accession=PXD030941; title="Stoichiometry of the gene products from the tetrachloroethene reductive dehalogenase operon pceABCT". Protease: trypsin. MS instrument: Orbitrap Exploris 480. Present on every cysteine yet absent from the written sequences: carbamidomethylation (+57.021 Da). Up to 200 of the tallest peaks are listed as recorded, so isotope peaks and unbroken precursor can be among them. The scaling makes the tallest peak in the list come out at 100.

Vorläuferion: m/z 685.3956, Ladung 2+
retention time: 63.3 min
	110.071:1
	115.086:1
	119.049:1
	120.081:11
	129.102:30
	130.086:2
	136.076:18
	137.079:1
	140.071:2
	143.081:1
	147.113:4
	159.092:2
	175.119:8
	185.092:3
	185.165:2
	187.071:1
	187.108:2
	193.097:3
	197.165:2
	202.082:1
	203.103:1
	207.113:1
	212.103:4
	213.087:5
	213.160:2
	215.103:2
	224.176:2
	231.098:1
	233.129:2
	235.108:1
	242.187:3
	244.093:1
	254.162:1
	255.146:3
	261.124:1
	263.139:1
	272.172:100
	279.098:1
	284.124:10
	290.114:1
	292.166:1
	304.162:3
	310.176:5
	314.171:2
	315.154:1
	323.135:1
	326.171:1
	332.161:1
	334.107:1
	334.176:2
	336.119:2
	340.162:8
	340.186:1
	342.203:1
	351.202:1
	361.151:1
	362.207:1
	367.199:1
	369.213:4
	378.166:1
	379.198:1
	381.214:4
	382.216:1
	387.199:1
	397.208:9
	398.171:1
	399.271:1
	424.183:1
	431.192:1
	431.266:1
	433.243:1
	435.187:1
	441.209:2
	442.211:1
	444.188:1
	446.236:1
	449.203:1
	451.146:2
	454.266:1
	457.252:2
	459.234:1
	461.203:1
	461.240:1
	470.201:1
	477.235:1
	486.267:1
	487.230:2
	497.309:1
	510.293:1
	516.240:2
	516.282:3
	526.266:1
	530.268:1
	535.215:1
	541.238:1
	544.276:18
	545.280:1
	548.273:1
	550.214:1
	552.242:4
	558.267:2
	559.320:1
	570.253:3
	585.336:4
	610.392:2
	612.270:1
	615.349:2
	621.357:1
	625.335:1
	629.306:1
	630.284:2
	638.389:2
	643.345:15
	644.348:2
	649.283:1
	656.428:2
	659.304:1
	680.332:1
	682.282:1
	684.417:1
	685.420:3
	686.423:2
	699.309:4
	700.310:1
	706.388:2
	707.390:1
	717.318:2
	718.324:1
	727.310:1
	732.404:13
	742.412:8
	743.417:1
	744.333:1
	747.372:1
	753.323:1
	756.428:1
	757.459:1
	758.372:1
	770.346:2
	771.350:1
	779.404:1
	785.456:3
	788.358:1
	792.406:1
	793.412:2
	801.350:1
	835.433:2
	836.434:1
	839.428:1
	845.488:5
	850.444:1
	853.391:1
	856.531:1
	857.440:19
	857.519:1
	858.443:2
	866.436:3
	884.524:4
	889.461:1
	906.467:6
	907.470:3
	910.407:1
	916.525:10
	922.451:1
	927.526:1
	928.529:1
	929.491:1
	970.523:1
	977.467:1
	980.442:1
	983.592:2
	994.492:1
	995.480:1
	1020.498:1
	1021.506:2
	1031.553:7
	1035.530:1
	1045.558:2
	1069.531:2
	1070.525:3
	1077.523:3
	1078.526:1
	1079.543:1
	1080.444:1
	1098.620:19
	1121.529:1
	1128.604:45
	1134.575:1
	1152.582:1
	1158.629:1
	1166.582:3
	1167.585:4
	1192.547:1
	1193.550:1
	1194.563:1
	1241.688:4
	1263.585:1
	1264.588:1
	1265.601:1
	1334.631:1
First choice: KLPDALFVVDPR
Estimated probability: 0.99
Chemical formula: C64H104N16O17
Calculated monoisotopic mass: 1368.7765 Da
Mass error: +0.1 ppm
Matched intensity: 48%
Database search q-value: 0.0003
Fragment matches:
y2 272.172
y10 1128.604
b10 1098.620
y6 732.404
immonium F 120.081
y8 916.525
internal PDA 284.124
internal LPDA 397.208
y1 175.119
y9 1031.553
y7 845.488
internal PD 213.087
y5 585.336
b8 884.524
y11 1241.688
b2 242.187
internal PD-CO 185.092
y9(2+) 516.282
y2-NH3 255.146
b7 785.456
b2-H2O 224.176
b6 638.389
internal VVD 314.171
internal VD-CO 187.108
b9 983.592
a6 610.392
internal VD 215.103
a7 757.459
internal DA 187.071
y2-H2O 254.162
y4 486.267
b4 454.266
internal FVVD 461.240
a8 856.531
internal ALFV 431.266
y3 387.199
internal LPD 326.171
Likely interfering peptide: ETPNQFAADGYDVVYAYK, charge 3, m/z 684.32; its peaks: y1 147.113, b2 231.098, y2 310.176, y3 381.214, y4 544.276, b5 570.253, y5 643.345, b6 717.318, y6 742.412, b7 788.358, y7 857.440, y8 1020.498, y9 1077.523, y10 1192.547, y11 1263.585, y12 1334.631